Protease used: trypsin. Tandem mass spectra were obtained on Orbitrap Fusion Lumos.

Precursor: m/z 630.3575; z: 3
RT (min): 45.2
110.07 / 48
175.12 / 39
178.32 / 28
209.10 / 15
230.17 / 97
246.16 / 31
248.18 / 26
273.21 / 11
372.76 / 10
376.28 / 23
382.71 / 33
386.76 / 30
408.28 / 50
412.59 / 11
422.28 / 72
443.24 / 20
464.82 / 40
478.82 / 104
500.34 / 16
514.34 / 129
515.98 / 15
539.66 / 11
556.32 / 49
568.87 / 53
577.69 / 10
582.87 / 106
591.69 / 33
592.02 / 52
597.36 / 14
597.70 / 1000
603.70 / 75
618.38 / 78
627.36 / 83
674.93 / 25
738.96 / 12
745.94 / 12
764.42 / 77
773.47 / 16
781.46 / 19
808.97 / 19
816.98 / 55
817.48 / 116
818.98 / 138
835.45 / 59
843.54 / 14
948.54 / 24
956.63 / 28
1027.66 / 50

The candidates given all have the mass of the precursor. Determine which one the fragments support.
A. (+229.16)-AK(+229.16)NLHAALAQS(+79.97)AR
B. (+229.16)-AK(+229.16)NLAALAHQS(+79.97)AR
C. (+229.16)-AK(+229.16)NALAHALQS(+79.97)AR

Chosen: C ((+229.16)-AK(+229.16)NALAHALQS(+79.97)AR). Matching b and y ions: 6 for A, 9 for B and 13 for C.

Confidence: firm
Labelled peaks: 175.12 = y1; 246.16 = y2; 386.76 = b3 2+; 843.54 = b4; 422.28 = b4 2+; 956.63 = b5; 478.82 = b5 2+; 1027.66 = b6; 514.34 = b6 2+; 582.87 = b7 2+; 618.38 = b8 2+; 674.93 = b9 2+; 738.96 = b10 2+; 443.24 = y4-H3PO4; 556.32 = y5-H3PO4; 627.36 = y6-H3PO4; 764.42 = y7-H3PO4; 382.71 = y7-H3PO4 2+; 835.45 = y8-H3PO4; 948.54 = y9-H3PO4; 745.94 = y12-H3PO4 2+; 773.47 = b11-H3PO4 2+; 273.21 = a1; 597.70 = precursor-H3PO4 3+; 209.10 = int(AH); 110.07 = imm(H); 230.17 = tag ion